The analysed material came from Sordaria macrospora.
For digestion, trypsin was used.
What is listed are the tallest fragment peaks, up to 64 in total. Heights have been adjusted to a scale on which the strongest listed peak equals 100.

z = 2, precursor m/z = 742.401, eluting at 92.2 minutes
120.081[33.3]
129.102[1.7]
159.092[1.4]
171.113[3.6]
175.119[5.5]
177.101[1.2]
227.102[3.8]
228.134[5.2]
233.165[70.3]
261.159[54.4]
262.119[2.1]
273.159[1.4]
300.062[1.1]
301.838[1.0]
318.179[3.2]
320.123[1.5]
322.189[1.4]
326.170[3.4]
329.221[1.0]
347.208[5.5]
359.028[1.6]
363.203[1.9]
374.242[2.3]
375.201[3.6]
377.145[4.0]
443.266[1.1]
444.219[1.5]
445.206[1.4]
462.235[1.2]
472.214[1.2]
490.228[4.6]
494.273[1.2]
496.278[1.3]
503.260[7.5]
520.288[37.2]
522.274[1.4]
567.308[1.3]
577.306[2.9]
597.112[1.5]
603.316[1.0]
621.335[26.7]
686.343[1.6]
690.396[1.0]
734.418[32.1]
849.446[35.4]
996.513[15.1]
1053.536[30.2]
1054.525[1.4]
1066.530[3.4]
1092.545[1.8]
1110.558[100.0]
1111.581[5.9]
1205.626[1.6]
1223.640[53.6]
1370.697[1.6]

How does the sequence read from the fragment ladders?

The precursor is at m/z 742.401, its charge is 2+, and its neutral mass is 1482.787 Da.

From a start of water plus a proton (19.018), the y ions read from the C-terminal end:
y1 175.119: +156.101 = R
y2 322.189: +147.070 = F
y4 520.288: +198.099 = possibly P + T (order not shown)
y5 621.335: +101.047 = T
y6 734.418: +113.083 = L/I
y7 849.446: +115.028 = D
y8 996.513: +147.067 = F
y9 1053.536: +57.023 = G
y10 1110.558: +57.022 = G
y11 1223.640: +113.082 = L/I
y12 1370.697: +147.057 = F
Mass difference, last y ion to MH+: 113.10 = L/I

b series (read from the N-terminus; start 1.007, a proton):
b2 261.159: +260.152 = possibly F + L/I (order not shown)
b3 374.242: +113.083 = L/I

These singly charged ions give only part of the sequence: LFLGGFDLT[gap 198.099]FR. L is written for L/I.

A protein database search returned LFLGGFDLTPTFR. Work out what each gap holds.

PT weighs 198.100, for the gap of 198.099.
Peptide mass: 1482.787 Da (calculated).

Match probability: 0.99
Annotated peaks:
- 1110.56: y10+
- 233.17: a2+
- 261.16: b2+
- 1223.64: y11+
- 520.29: y4+
- 849.45: y7+
- 120.08: imm F
- 734.42: y6+
- 1053.54: y9+
- 621.34: y5+
- 996.51: y8+
- 503.26: y4-NH3+
- 175.12: y1+
- 228.13: internal LGG
- 377.15: internal GGFD
- 171.11: internal LG
- 375.20: internal FLGG
- 318.18: internal FLG
- 374.24: b3+
- 262.12: internal GGF
- 1092.55: y10-H2O+
- 1205.63: y11-H2O+
- 1370.70: y12+
- 320.12: internal GFD
- 322.19: y2+